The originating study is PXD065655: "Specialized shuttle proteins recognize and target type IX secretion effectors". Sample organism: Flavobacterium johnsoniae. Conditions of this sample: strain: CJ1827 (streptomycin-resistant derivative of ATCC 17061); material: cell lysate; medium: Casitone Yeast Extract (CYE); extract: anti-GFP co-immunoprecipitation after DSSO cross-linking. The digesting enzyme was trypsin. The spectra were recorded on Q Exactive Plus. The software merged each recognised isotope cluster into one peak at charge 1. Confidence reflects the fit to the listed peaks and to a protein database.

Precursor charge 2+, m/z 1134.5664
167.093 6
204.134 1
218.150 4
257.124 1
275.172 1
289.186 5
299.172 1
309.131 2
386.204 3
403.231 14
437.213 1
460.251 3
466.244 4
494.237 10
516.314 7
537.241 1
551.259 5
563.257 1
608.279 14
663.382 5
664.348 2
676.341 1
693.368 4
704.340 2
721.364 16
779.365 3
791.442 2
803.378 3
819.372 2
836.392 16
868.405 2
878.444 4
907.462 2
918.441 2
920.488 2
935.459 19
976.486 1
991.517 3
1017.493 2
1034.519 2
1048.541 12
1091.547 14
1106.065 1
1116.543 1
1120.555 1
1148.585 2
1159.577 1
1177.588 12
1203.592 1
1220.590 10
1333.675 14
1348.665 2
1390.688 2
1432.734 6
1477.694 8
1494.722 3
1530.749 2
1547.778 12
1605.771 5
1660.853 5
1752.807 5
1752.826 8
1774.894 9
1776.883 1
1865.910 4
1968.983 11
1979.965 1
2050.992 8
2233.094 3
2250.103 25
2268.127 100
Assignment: LGEH(+57.02)NIDVLEGNEQFINAAK, 0.70; LGE(+57.02)HNIDVLEGNEQFINAAK, 0.10; (+57.02)-LGEHNIDVLEGNEQFINAAK, 0.10
Protein: Trypsin (P00761) | Location: 58-77 | Protein's organism: Sus scrofa | Precursor neutral mass: 2267.118 Da
Ions assigned (first sequence):
y2 +AK 218.150
y3 +A 289.186
y4 +N 403.231
y5 +I 516.314
y6 +F 663.382
y7 +Q 791.442
y8 +E 920.488
y9 +N 1034.519
y10 +G 1091.547
y11 +E 1220.590
y12 +L 1333.675
y13 +V 1432.734
y14 +D 1547.778
y15 +I 1660.853
y16 +N 1774.894
y17 +H(+57.02) 1968.983
b4 494.237
b5 +N 608.279
b6 +I 721.364
b7 +D 836.392
b8 +V 935.459
b9 +L 1048.541
b10 +E 1177.588
b12 +GN 1348.665
b13 +E 1477.694
b14 +Q 1605.771
b14++ 803.378
b15 +F 1752.826
b16 +I 1865.910
b17 +N 1979.965
b18 +A 2050.992
y4-NH3 386.204
y9-NH3 1017.493
y14-NH3 1530.749
y17-NH3++ 976.486
b6-NH3 704.340
b7-NH3 819.372
b8-NH3 918.441
b10-H2O 1159.577
b15-NH3++ 868.405
a4 466.244
a6 693.368
a8 907.462
p 2268.127
NAA internal 257.124
INA internal 299.172
H(+57.02)N internal 309.131
H(+57.02)NID internal 537.241
EH(+57.02)NI internal 551.259